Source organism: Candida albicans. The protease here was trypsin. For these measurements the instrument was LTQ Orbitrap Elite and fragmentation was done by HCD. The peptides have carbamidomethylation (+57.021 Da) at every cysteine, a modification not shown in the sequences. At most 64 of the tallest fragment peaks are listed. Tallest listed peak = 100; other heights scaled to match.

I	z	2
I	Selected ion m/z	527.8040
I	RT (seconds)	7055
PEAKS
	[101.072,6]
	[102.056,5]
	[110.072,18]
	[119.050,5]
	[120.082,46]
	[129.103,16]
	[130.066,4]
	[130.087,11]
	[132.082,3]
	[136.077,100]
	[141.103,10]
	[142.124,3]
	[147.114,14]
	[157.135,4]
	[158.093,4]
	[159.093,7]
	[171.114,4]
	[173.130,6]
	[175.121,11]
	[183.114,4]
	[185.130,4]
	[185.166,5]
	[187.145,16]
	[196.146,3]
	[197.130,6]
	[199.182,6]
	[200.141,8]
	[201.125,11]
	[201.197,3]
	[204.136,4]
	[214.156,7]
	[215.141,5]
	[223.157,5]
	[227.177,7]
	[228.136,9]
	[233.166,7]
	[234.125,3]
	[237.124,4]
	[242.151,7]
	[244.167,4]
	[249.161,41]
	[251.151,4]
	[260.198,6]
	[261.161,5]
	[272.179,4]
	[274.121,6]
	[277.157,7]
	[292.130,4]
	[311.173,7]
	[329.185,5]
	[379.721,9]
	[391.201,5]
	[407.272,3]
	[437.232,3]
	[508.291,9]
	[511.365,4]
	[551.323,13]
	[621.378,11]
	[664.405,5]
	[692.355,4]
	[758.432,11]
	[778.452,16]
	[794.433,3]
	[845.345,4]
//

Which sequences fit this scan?
  YINIGSFLK | very strong

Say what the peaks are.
{"120.082": "immonium F", "129.103": "y1-18", "130.087": "y1-17", "136.077": "immonium Y", "147.114": "y1", "171.114": "int. IG", "200.141": "int. IN-28", "228.136": "int. IN", "233.166": "int. FL-28", "249.161": "a2", "260.198": "y2", "261.161": "int. FL", "274.121": "int. GSF-18", "277.157": "b2", "292.130": "int. GSF", "391.201": "b3", "407.272": "y3", "551.323": "y5", "664.405": "y6", "778.452": "y7"}

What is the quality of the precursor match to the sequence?
Calculation gives m/z 527.8002, hence an error of +7.2 ppm.